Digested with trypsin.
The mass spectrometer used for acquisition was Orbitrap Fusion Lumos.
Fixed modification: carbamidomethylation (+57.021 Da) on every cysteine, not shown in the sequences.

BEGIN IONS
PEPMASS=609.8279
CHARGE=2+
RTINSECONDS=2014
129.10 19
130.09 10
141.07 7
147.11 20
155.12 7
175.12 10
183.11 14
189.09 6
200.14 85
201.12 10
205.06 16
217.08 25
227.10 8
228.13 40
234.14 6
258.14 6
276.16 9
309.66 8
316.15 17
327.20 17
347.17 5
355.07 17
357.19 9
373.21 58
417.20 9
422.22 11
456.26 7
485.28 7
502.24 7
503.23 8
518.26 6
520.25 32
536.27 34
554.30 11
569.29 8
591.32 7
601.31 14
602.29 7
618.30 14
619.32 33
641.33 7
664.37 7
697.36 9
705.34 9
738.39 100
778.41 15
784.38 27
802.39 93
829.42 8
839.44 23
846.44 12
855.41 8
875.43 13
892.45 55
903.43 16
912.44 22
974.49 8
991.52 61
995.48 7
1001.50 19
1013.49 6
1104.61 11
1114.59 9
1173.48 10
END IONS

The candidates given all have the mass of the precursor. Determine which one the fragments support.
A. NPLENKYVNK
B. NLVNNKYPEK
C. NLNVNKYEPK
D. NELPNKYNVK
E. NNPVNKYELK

It is B, NLVNNKYPEK. b and y ions with a match: 2 for A, 12 for B, 9 for C, 2 for D and 2 for E.

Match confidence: near certain, 99%
Identified fragments:
m/z 129.10: y(1)-H2O
m/z 130.09: y(1)-NH3
m/z 147.11: y(1)
m/z 200.14: a(2)
m/z 227.10: PE internal
m/z 228.13: b(2)
m/z 258.14: y(2)-H2O
m/z 276.16: y(2)
m/z 327.20: b(3)
m/z 357.19: NNK internal
m/z 373.21: y(3)
m/z 456.26: VNNK internal
m/z 518.26: y(4)-H2O
m/z 520.25: NNKY internal
m/z 536.27: y(4)
m/z 601.31: precursor-NH3++
m/z 664.37: y(5)
m/z 778.41: y(6)
m/z 829.42: b(7)-NH3
m/z 846.44: b(7)
m/z 875.43: y(7)-NH3
m/z 892.45: y(7)
m/z 974.49: y(8)-NH3
m/z 991.52: y(8)
m/z 1104.61: y(9)
Likely co-fragmented peptide: TDVTPSPM[+15.9949]AQR [z=2] - y(1) 175.12, b(2) 217.08, b(3) 316.15, b(4) 417.20, y(5) 618.30, y(6) 705.34, y(7) 802.39, y(8) 903.43